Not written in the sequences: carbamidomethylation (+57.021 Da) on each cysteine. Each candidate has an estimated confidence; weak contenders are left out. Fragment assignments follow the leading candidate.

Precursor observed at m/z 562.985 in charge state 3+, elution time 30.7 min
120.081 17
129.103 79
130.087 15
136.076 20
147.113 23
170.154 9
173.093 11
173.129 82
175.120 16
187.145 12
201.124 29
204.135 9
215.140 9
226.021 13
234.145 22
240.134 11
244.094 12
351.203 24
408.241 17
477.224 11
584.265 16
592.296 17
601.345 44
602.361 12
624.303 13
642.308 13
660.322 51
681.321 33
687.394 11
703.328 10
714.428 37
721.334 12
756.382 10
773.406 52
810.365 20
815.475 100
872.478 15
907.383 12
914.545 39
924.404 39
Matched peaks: -
Suggested sequence: not identified

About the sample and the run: The sample derives from Ectocarpus siliculosus. Conditions of this sample: strain: Ec32; material: histones from isolated nuclei; extract: acid-extracted histones, SDS-PAGE gel band, protease digest. Protein digestion was performed with trypsin. The mass spectrometer used was Q Exactive HF-X, with HCD as the fragmentation method.